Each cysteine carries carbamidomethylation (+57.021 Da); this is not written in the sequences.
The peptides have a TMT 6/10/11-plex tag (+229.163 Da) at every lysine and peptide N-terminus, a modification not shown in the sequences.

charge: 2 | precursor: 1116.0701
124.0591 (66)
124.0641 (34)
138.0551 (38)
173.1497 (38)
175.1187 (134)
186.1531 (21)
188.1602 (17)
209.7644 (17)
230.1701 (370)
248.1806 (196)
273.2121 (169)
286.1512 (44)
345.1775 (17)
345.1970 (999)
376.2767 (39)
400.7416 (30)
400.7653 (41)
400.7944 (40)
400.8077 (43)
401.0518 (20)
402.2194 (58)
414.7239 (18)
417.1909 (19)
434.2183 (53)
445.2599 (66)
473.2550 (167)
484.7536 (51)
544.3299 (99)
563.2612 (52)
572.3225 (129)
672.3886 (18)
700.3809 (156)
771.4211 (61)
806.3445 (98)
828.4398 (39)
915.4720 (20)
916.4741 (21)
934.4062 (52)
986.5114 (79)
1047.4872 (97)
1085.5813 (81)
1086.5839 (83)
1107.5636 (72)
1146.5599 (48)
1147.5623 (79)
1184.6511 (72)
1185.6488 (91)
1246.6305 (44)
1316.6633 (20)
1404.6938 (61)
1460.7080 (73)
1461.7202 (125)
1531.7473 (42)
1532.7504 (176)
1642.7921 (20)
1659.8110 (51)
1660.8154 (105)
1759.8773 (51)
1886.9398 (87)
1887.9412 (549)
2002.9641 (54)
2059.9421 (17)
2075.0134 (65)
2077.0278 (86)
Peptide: N(deam)GAVQAGSAVVLQGGEEMQR
Confidence: 0.99
Calculated monoisotopic mass: 2230.1215 Da; Precursor error: +1.9 ppm; Share of listed intensity explained: 63%; Bonds covered: 16 of 19; Protein: Xaa-Pro dipeptidase (Pepd, Q5I0D7); Protein positions: 37-56; Taxon: Rattus norvegicus; Neutral mass: 2230.126 Da
Annotation: 345.1970 b1 | 230.1701 intact tag | 473.2550 b3 | 700.3809 b5 | 175.1187 y1 | 572.3225 b4 | 1461.7202 y14 M+1 | 544.3299 a4 | 806.3445 y7 | 1047.4872 y9 | 1185.6488 b11 M+1 | 1886.9398 y19 | 1086.5839 b10 M+1 | 1085.5813 b10 | 986.5114 b9 | 1460.7080 y14 | 1107.5636 precursor-NH3++ | 1184.6511 b11 | 445.2599 a3 | 771.4211 b6 | 402.2194 b2 | 434.2183 y3 | 563.2612 y4 | 934.4062 y8 | 1659.8110 y16 | 1146.5599 y10 | 286.1512 y2-NH3 | 1531.7473 y15 | 828.4398 b7 | 916.4741 b8 M+1 | 1316.6633 y12 | 1642.7921 y16-NH3 | 915.4720 b8 | 417.1909 y3-NH3 | 672.3886 a5

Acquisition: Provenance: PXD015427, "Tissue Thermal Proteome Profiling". The sample was obtained from Rattus norvegicus. Thermal proteome profiling is applied to tissues from animals dosed with the histone deacetylase inhibitor panobinostat, and to whole blood, to map proteome-wide thermal stability and organ-specific target and off-target engagement. Samples heated across a temperature range are multiplexed with TMT10 labels, so each run holds several temperature points. The protease used was trypsin. Fragmentation: HCD; instrument: Q Exactive.